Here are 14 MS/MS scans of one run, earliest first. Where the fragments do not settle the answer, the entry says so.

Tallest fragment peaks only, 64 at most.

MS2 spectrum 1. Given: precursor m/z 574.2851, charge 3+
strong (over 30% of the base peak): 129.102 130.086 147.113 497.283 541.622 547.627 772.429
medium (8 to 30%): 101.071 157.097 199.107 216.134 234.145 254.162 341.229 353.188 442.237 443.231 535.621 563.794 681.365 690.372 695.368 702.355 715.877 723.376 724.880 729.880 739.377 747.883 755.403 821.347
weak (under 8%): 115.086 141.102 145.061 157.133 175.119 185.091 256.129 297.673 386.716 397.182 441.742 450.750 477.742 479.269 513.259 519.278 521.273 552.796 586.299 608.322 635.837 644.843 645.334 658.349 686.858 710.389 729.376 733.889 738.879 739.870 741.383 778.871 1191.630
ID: LARSS[Phospho]PEQPRPSTSK
Assignment confidence: moderate, 80%
Other contenders: LARS[Phospho]SPEQPRPSTSK (very low, 15%)
Ions assigned for the leading candidate: 101.071 [imm. Q]; 129.102 [y1-H2O]; 130.086 [y1-NH3]; 147.113 [y1]; 157.097 [int(PS-CO)]; 157.133 [a2]; 185.091 [int(PS)]; 216.134 [y2-H2O]; 234.145 [y2]; 254.162 [int(PR)]; 297.673 [b6-H3PO4 2+]; 341.229 [b3]; 386.716 [y7 2+]; 441.742 [y8-H2O 2+]; 442.237 [y8-NH3 2+]; 450.750 [y8 2+]; 479.269 [int(QPRP)]; 497.283 [b5-H3PO4]; 519.278 [y5]; 541.622 [precursor-H3PO4 3+]; 552.796 [b10-H3PO4 2+]; 563.794 [y10 2+]; 644.843 [b12-H3PO4 2+]; 658.349 [y6-NH3]; 695.368 [b13-H3PO4 2+]; 723.376 [b7-H3PO4]; 738.879 [b14-H3PO4 2+]; 755.403 [y7-NH3]; 772.429 [y7]; 778.871 [b14-H2O 2+]; 821.347 [b7]

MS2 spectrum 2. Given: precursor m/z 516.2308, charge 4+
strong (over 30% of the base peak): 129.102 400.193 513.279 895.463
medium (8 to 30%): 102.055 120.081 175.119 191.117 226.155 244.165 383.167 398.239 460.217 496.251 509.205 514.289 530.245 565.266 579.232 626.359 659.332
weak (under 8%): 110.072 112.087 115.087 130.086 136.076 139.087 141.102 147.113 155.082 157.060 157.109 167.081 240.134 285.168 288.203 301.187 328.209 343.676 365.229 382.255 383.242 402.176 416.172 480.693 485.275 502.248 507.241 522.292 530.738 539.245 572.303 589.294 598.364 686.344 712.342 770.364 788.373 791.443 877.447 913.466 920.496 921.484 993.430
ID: MRAHS[Phospho]PAEGASVESSSPGPK
Assignment confidence: very high, 99%
Other contenders: none found
Molecular formula: C81H133N26O33PS; Precursor mass error: -2.2 ppm; Bonds covered: 12 of 19; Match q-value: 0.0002
Ions assigned: 102.055 [imm. E]; 110.072 [imm. H]; 112.087 [imm. R-NH3]; 129.102 [y1-H2O]; 130.086 [y1-NH3]; 147.113 [y1]; 226.155 [y2-H2O]; 244.165 [y2]; 301.187 [y3]; 398.239 [y4]; 416.172 [b7 2+]; 460.217 [b9-H3PO4 2+]; 480.693 [b8 2+]; 485.275 [y5]; 496.251 [b4]; 509.205 [b9 2+]; 539.245 [b11-H3PO4 2+]; 565.266 [b5-H3PO4]; 572.303 [y6]; 579.232 [b11-H2O 2+]; 659.332 [y7]; 770.364 [y8-H2O]; 788.373 [y8]

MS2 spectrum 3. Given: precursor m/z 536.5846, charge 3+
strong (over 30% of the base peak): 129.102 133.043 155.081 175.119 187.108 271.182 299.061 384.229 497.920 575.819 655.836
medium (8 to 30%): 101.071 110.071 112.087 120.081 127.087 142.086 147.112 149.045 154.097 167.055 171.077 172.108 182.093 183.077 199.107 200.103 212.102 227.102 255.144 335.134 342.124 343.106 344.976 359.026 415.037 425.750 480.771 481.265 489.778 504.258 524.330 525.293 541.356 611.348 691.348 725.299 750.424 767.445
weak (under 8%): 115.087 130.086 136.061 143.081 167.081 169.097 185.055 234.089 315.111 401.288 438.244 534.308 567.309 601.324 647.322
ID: QAC[Carbamidomethyl]TAQT[Phospho]PEPLRR
Assignment confidence: very high, 99%
Other contenders: none found
Molecular formula: C62H107N22O24PS; Precursor mass error: +2.0 ppm; Bonds covered: 4 of 12
Ions assigned: 101.071 [a1]; 112.087 [imm. R-NH3]; 133.043 [imm. C(cam)]; 172.108 [a2]; 175.119 [y1]; 182.093 [b2-H2O]; 183.077 [b2-NH3]; 199.107 [int(PE-CO)]; 200.103 [b2]; 227.102 [int(PE)]; 271.182 [y4 2+]; 342.124 [b3-H2O]; 343.106 [b3-NH3]; 384.229 [y6 2+]; 425.750 [y7-H3PO4 2+]; 489.778 [y8-H3PO4 2+]; 524.330 [y4-NH3]; 525.293 [y9-H3PO4 2+]; 541.356 [y4]; 575.819 [y10-H3PO4 2+]; 655.836 [y11-H3PO4 2+]; 691.348 [y12-H3PO4 2+]; 750.424 [y6-NH3]; 767.445 [y6]

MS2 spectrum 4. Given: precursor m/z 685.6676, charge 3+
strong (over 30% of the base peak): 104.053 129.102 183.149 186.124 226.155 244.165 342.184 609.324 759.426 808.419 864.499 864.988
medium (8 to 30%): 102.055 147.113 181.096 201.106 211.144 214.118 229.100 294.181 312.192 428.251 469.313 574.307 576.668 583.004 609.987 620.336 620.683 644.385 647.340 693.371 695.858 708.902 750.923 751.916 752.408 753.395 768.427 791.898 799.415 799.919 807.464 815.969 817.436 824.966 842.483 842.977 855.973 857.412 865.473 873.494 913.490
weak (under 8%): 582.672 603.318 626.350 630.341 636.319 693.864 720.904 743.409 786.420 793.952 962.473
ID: MPLTEPLRGRS[Phospho]TS[Phospho]PKPK
Assignment confidence: low, 55%
Other contenders: MPLTEPLRGRST[Phospho]S[Phospho]PKPK (very low, 35%)
Ions assigned for the leading candidate: 102.055 [imm. E]; 104.053 [imm. M]; 129.102 [y1-H2O]; 147.113 [y1]; 201.106 [a2]; 226.155 [y2-H2O]; 229.100 [b2]; 244.165 [y2]; 294.181 [int(PLT-H2O)]; 312.192 [int(PLT)]; 342.184 [b3]; 469.313 [y4]; 693.371 [y12-H3PO4 2+]; 808.419 [y14-H3PO4 2+]; 857.412 [y14 2+]; 913.490 [y16-H3PO4 2+]; 962.473 [y16 2+]

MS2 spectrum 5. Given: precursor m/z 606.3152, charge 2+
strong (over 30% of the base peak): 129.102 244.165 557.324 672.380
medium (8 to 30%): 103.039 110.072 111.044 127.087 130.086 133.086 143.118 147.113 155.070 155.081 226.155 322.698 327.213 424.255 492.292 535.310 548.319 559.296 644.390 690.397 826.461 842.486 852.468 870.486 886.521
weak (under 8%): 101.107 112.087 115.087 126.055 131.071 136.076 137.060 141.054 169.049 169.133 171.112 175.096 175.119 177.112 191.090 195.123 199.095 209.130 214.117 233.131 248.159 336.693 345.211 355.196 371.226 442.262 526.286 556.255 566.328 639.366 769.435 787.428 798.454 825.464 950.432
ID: GLRYS[Phospho]LPTPK
Assignment confidence: very high, 99%
Other contenders: none found
Molecular formula: C52H87N14O17P; Precursor mass error: +3.9 ppm; Bonds covered: 6 of 9
Ions assigned: 101.107 [imm. K]; 112.087 [imm. R-NH3]; 129.102 [y1-H2O]; 130.086 [y1-NH3]; 136.076 [imm. Y]; 143.118 [a2]; 147.113 [y1]; 171.112 [b2]; 226.155 [y2-H2O]; 244.165 [y2]; 327.213 [b3]; 336.693 [b6-H3PO4 2+]; 345.211 [y3]; 424.255 [y4-H2O]; 442.262 [y4]; 557.324 [precursor-H3PO4 2+]; 559.296 [b5-H3PO4]; 672.380 [b6-H3PO4]; 769.435 [b7-H3PO4]; 787.428 [y7-H3PO4]; 870.486 [b8-H3PO4]

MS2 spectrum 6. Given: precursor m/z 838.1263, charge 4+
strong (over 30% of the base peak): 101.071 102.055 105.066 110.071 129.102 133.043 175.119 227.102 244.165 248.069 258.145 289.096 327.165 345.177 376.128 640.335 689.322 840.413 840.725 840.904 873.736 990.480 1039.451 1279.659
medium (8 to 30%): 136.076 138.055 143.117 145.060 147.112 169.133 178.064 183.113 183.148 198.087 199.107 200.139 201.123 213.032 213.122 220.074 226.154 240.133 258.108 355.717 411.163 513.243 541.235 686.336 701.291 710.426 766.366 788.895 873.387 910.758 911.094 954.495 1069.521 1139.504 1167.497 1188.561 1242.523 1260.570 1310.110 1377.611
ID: SGLSC[Carbamidomethyl]QVGSATSHPVSC[Carbamidomethyl]QEPIDEDQRIS[Phospho]PK
Assignment confidence: high, 90%
Other contenders: none found
Molecular formula: C133H218N41O54PS2; Precursor mass error: +0.3 ppm; Bonds covered: 9 of 29; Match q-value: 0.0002
Ions assigned: 101.071 [imm. Q]; 102.055 [imm. E]; 110.071 [imm. H]; 129.102 [y1-H2O]; 133.043 [imm. C(cam)]; 145.060 [b2]; 147.112 [y1]; 226.154 [y2-H2O]; 240.133 [b3-H2O]; 244.165 [y2]; 258.145 [b3]; 327.165 [b4-H2O]; 345.177 [b4]; 355.717 [y6-H3PO4 2+]; 376.128 [int(SC[Carbamidomethyl]Q)]; 411.163 [y3]; 640.335 [y11-H3PO4 2+]; 689.322 [y11 2+]; 701.291 [int(PVSC[Carbamidomethyl]QE)]; 710.426 [y6-H3PO4]; 873.387 [y23 3+]; 954.495 [y8-H3PO4]; 990.480 [y17-H3PO4 2+]; 1069.521 [y9-H3PO4]; 1167.497 [y9]; 1188.561 [y21-H3PO4 2+]; 1279.659 [y11-H3PO4]

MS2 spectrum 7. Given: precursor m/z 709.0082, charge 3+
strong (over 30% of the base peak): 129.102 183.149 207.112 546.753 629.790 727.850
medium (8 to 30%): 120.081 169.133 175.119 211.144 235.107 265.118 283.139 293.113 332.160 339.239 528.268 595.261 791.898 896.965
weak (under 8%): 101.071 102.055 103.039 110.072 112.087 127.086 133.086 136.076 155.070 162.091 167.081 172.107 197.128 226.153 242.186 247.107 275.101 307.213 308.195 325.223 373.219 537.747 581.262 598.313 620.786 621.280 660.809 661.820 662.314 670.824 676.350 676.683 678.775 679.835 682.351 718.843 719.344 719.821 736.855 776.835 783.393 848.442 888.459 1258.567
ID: SFPIKPVPS[Phospho]PSWSGSC[Carbamidomethyl]RR
Assignment confidence: moderate, 75%
Other contenders: SFPIKPVPSPSWSGS[Phospho]C[Carbamidomethyl]RR (very low, 5%)
Ions assigned for the leading candidate: 112.087 [imm. R-NH3]; 120.081 [imm. F]; 169.133 [int(PV-CO)]; 175.119 [y1]; 183.149 [int(PI-CO)]; 197.128 [int(PV)]; 207.112 [a2]; 211.144 [int(PI)]; 226.153 [int(KP)]; 235.107 [b2]; 242.186 [int(IK)]; 325.223 [int(KPV)]; 332.160 [b3]; 339.239 [int(PIK)]; 537.747 [y9-H2O 2+]; 546.753 [y9 2+]; 581.262 [y10-H3PO4 2+]; 629.790 [y11-H3PO4 2+]; 676.350 [precursor-H3PO4 3+]; 676.683 [precursor-H3PO4 3+ iso1]; 678.775 [y11 2+]; 727.850 [y13-H3PO4 2+]; 736.855 [b13-H2O 2+]; 776.835 [y13 2+]; 791.898 [y14-H3PO4 2+]; 848.442 [y15-H3PO4 2+]; 896.965 [y16-H3PO4 2+]; 1258.567 [y11-H3PO4]

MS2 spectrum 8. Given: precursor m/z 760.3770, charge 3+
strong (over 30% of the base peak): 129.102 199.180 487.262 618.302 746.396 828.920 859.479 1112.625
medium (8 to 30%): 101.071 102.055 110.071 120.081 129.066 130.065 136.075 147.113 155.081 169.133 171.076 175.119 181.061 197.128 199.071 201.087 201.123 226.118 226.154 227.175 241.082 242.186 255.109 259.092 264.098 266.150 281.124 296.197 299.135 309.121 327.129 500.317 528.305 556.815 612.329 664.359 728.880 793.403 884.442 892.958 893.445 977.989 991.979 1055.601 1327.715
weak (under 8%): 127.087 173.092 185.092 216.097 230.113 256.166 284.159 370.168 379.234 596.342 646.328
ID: LLS[Phospho]TQAEESQGPVLKMPSQR
Assignment confidence: high, 90%
Other contenders: LLST[Phospho]QAEESQGPVLKMPSQR (very low, 10%)
Molecular formula: C93H160N27O35PS; Precursor mass error: +2.8 ppm; Bonds covered: 13 of 19
Ions assigned for the leading candidate: 101.071 [imm. Q]; 102.055 [imm. E]; 127.087 [int(GP-CO)]; 155.081 [int(GP)]; 169.133 [int(PV-CO)]; 173.092 [int(AE-CO)]; 175.119 [y1]; 185.092 [int(PS)]; 197.128 [int(PV)]; 199.180 [a2]; 201.087 [int(AE)]; 216.097 [int(SQ)]; 227.175 [b2]; 230.113 [int(TQ)]; 241.082 [int(EE-H2O)]; 242.186 [int(LK)]; 259.092 [int(EE)]; 296.197 [b3-H3PO4]; 487.262 [y4]; 528.305 [y9 2+]; 556.815 [y10 2+]; 596.342 [b6-H3PO4]; 612.329 [y11-NH3 2+]; 618.302 [y5]; 664.359 [y12 2+]; 728.880 [y13 2+]; 746.396 [y6]; 793.403 [y14 2+]; 828.920 [y15 2+]; 859.479 [y7]; 884.442 [y16-NH3 2+]; 892.958 [y16 2+]; 977.989 [y18-H3PO4 2+]; 1055.601 [y9]; 1112.625 [y10]; 1327.715 [y12]

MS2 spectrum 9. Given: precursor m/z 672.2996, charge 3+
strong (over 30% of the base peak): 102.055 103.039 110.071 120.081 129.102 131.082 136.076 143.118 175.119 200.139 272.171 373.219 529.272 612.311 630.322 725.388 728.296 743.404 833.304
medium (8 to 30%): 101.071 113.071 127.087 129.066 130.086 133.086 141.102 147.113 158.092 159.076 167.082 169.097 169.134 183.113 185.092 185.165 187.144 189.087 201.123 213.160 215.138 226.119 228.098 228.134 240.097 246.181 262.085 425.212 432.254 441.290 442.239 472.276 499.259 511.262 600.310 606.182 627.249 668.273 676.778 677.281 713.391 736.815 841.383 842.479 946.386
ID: NINM[Oxidation]DNDLEVLTSS[Phospho]PTR
Assignment confidence: high, 95%
Other contenders: none found
Molecular formula: C78H132N23O35PS; Precursor mass error: +2.7 ppm; Bonds covered: 8 of 16
Ions assigned: 102.055 [imm. E]; 158.092 [y1-NH3]; 175.119 [y1]; 200.139 [a2]; 228.134 [b2]; 373.219 [y3]; 425.212 [b4-CH4SO]; 442.239 [y4-H3PO4]; 529.272 [y5-H3PO4]; 627.249 [y5]; 630.322 [y6-H3PO4]; 728.296 [y6]; 743.404 [y7-H3PO4]; 833.304 [b7]; 841.383 [y7]; 842.479 [y8-H3PO4]; 946.386 [b8]

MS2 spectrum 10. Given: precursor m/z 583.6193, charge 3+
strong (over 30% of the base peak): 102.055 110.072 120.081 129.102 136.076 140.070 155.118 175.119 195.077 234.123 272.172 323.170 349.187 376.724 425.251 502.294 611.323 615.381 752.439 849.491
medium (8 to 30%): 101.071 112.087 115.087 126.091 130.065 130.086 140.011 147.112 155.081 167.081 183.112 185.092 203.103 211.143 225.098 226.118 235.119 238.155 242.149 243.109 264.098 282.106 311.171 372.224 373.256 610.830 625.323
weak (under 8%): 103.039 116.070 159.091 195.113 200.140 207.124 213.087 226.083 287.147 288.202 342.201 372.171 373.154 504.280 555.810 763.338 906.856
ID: ETS[Phospho]LQNFPHIEVVR
Assignment confidence: moderate, 70%
Other contenders: ET[Phospho]SLQNFPHIEVVR (very low, 30%)
Ions assigned for the leading candidate: 101.071 [imm. Q]; 102.055 [a1]; 110.072 [imm. H]; 112.087 [imm. R-NH3]; 120.081 [imm. F]; 175.119 [y1]; 203.103 [a2]; 207.124 [int(PH-CO)]; 213.087 [b2-H2O]; 235.119 [int(PH)]; 242.149 [int(LQ)]; 243.109 [int(QN)]; 342.201 [int(IEV)]; 373.256 [y3]; 376.724 [y6 2+]; 425.251 [y7 2+]; 502.294 [y4]; 555.810 [y9 2+]; 610.830 [y10-H2O 2+]; 611.323 [y10-NH3 2+]; 615.381 [y5]; 752.439 [y6]; 849.491 [y7]

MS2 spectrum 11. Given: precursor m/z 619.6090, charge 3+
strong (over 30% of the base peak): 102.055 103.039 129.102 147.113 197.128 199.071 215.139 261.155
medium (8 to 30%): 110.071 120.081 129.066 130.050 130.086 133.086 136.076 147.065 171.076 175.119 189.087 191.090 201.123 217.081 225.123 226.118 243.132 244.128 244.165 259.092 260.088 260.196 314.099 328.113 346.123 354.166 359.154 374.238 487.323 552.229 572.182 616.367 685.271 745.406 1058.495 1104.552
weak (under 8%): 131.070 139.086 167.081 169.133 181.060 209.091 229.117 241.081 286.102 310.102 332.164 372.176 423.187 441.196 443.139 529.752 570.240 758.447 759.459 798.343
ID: EIESEIDS[Phospho]EEELINK
Assignment confidence: very high, 98%
Other contenders: none found
Molecular formula: C74H122N17O36P; Precursor mass error: +4.1 ppm; Bonds covered: 8 of 14
Ions assigned: 102.055 [a1]; 129.102 [y1-H2O]; 130.086 [y1-NH3]; 147.113 [y1]; 215.139 [a2]; 225.123 [b2-H2O]; 243.132 [b2]; 244.128 [y2-NH3]; 244.165 [y4 2+]; 261.155 [y2]; 328.113 [int(ESE-H2O)]; 346.123 [int(ESE)]; 354.166 [b3-H2O]; 372.176 [b3]; 374.238 [y3]; 441.196 [b4-H2O]; 487.323 [y4]; 529.752 [y9-H3PO4 2+]; 570.240 [b5-H2O]; 616.367 [y5]; 745.406 [y6]; 798.343 [b7-H2O]; 1058.495 [y9-H3PO4]

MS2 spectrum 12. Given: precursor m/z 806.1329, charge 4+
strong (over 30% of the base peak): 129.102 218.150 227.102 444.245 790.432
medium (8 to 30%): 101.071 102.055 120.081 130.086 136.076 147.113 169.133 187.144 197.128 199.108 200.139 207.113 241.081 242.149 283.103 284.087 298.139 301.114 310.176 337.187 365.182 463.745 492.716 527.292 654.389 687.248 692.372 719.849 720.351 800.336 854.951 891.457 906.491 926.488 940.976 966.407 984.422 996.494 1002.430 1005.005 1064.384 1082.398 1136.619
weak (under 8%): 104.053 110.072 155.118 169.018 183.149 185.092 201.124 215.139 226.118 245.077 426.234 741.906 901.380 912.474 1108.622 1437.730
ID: S[Phospho]FSMHDLTTIQGDEPVGQRPYQPLPEAK
Assignment confidence: low, 55%
Other contenders: SFS[Phospho]MHDLTTIQGDEPVGQRPYQPLPEAK (low, 40%)
Ions assigned for the leading candidate: 101.071 [imm. Q]; 102.055 [imm. E]; 104.053 [imm. M]; 110.072 [imm. H]; 120.081 [imm. F]; 129.102 [y1-H2O]; 130.086 [y1-NH3]; 136.076 [imm. Y]; 147.113 [y1]; 169.133 [int(PV-CO)]; 187.144 [int(LT-CO)]; 197.128 [int(PV)]; 199.108 [int(EP-CO)]; 200.139 [y2-H2O]; 201.124 [y2-NH3]; 215.139 [int(LT)]; 218.150 [y2]; 226.118 [int(QP)]; 227.102 [int(EP)]; 242.149 [int(IQ)]; 245.077 [int(DE)]; 298.139 [int(PEA)]; 301.114 [int(QGD)]; 426.234 [y4-H2O]; 444.245 [y4]; 527.292 [y14 3+]; 687.248 [b6-H3PO4]; 692.372 [y12 2+]; 741.906 [y13 2+]; 790.432 [y14 2+]; 800.336 [b7-H3PO4]; 854.951 [y15 2+]; 901.380 [b8-H3PO4]; 912.474 [y16 2+]; 940.976 [y17 2+]; 996.494 [y18-NH3 2+]; 1002.430 [b9-H3PO4]; 1005.005 [y18 2+]; 1082.398 [b9-H2O]

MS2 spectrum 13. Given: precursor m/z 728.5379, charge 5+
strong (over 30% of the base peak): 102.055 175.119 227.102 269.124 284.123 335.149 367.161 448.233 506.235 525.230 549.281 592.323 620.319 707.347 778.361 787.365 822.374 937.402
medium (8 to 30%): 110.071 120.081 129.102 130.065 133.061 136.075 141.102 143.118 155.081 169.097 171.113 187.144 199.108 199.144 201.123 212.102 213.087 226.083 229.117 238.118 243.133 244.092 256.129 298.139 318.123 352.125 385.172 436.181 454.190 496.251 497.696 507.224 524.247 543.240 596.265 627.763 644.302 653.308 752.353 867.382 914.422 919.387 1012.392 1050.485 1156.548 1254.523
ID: LAS[Phospho]PSGSTSSGLEVVAPEGTSAPGGGPGTLDDSATIC[Carbamidomethyl]R
Assignment confidence: moderate, 80%
Other contenders: none found
Ions assigned: 102.055 [imm. E]; 141.102 [int(AP-CO)]; 143.118 [int(GL-CO)]; 155.081 [int(PG)]; 169.097 [int(AP)]; 171.113 [int(GL)]; 175.119 [y1]; 199.108 [int(PE-CO)]; 199.144 [int(VV)]; 201.123 [int(EV-CO)]; 212.102 [int(PGG)]; 227.102 [int(PE)]; 229.117 [int(EV)]; 238.118 [int(SAP-H2O)]; 243.133 [int(LE)]; 256.129 [int(SAP)]; 269.124 [int(PGGG)]; 284.123 [int(PEG)]; 298.139 [int(APE)]; 318.123 [y2-NH3]; 335.149 [y2]; 352.125 [b3]; 385.172 [int(PEGT)]; 448.233 [y3]; 543.240 [int(PEGTSA)]; 549.281 [y4]; 596.265 [y11-NH3 2+]; 620.319 [y5]; 644.302 [y12-H2O 2+]; 653.308 [y12 2+]; 707.347 [y6]; 778.361 [y16-H2O 2+]; 787.365 [y16 2+]; 822.374 [y7]; 914.422 [b11-H3PO4]; 919.387 [y8-H2O]; 937.402 [y8]; 1012.392 [b11]; 1050.485 [y9]; 1156.548 [b13-H3PO4]; 1254.523 [b13]

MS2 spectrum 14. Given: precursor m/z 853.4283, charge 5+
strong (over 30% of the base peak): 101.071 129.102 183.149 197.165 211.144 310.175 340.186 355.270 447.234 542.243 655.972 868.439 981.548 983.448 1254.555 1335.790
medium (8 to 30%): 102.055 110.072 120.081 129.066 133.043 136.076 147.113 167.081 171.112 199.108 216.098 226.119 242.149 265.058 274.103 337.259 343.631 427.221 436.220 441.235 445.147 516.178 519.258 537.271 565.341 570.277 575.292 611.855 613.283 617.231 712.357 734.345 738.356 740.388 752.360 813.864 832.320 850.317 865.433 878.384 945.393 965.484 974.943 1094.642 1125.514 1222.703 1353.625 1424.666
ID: KIIPTLEEGLQLPS[Phospho]PTATSQLPLESDAVEC[Carbamidomethyl]LNYQHYK
Assignment confidence: moderate, 65%
Other contenders: KIIPTLEEGLQLPSPTATS[Phospho]QLPLESDAVEC[Carbamidomethyl]LNYQHYK (very low, 15%); KIIPTLEEGLQLPSPT[Phospho]ATSQLPLESDAVEC[Carbamidomethyl]LNYQHYK (very low, 10%); KIIPTLEEGLQLPSPTAT[Phospho]SQLPLESDAVEC[Carbamidomethyl]LNYQHYK (very low, 5%)
Ions assigned for the leading candidate: 101.071 [imm. Q]; 102.055 [imm. E]; 110.072 [imm. H]; 129.102 [y1-H2O]; 133.043 [imm. C(cam)]; 136.076 [imm. Y]; 147.113 [y1]; 171.112 [int(GL)]; 183.149 [int(IP-CO)]; 199.108 [int(PT)]; 211.144 [int(IP)]; 216.098 [int(SQ)]; 242.149 [int(LQ)]; 265.058 [int(PS[Phospho])]; 274.103 [int(SDA)]; 310.175 [y2]; 337.259 [b3-H2O]; 340.186 [int(PLE)]; 355.270 [b3]; 427.221 [int(PLES)]; 441.235 [int(PTLE)]; 447.234 [y3]; 519.258 [int(LNYQ)]; 542.243 [int(PLESD)]; 570.277 [int(PTLEE)]; 575.292 [y4]; 611.855 [b11 2+]; 613.283 [int(PLESDA)]; 655.972 [y16 3+]; 738.356 [y5]; 813.864 [y13 2+]; 878.384 [y14 2+]; 965.484 [y7]; 974.943 [y16-NH3 2+]; 983.448 [y16 2+]; 1094.642 [b10]; 1125.514 [y8]; 1222.703 [b11]; 1254.555 [y9]; 1335.790 [b12]; 1353.625 [y10]; 1424.666 [y11]

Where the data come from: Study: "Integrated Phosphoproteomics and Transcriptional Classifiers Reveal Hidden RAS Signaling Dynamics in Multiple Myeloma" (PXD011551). Species: Homo sapiens. Phosphoproteomics of human multiple myeloma cell lines to study RAS-related signaling. Here two lines, MM.1S and AMO-1, are profiled in three biological replicates each, label-free. Recorded for this sample: health: multiple myeloma; strain: AMO-1; extract: phosphopeptide enrichment (Fe3+-IMAC). Peptides were produced with trypsin as the protease. Instrument used: Q Exactive Plus. Fragmentation used: HCD.